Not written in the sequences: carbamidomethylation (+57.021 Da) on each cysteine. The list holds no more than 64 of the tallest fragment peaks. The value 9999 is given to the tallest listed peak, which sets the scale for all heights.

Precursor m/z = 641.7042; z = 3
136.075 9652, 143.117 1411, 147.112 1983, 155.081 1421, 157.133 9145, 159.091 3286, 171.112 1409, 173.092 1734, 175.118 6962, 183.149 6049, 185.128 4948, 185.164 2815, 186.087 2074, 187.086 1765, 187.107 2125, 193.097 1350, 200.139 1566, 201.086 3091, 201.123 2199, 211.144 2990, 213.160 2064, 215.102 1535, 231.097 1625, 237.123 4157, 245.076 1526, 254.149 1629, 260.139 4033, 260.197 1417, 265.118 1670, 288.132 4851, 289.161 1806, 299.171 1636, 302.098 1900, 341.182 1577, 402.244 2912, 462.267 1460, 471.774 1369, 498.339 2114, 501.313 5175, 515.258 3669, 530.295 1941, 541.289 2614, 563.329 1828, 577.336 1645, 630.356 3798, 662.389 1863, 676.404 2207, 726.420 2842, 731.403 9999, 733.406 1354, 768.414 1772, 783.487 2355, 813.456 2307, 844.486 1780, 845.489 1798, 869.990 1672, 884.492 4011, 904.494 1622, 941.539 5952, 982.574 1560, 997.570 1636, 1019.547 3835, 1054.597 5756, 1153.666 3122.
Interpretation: AISSLGAGLVGLAGLKPQDR (confidence 99%)
Mods: none; Molecular formula: C84H147N25O26; Theoretical neutral mass: 1922.0949 Da; Precursor mass error: -2.2 ppm; Backbone bonds with an ion: 10 of 19; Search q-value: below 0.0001; Protein match: AMP-dependent synthetase/ligase domain-containing protein (PANT1444_LOCUS4085, A0A7S0HFZ1); Measured neutral mass: 1922.091 Da
Labelled peaks: 175.118 y1 | 515.258 y4 | 813.456 y7 | 884.492 y8 | 997.570 y9 | 1054.597 y10 | 1153.666 y11 | 577.336 y11^2+ | 662.389 y13^2+ | 726.420 y15^2+ | 869.990 y18^2+ | 185.128 b2 | 254.149 b3-18 | 341.182 b4-18 | 157.133 a2 | 186.087 int(GAG) | 299.171 int(LGAG)

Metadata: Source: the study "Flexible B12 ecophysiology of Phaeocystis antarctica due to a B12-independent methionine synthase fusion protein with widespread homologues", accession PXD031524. Taxon: Phaeocystis antarctica. Protease used: trypsin. Data were collected on Q Exactive.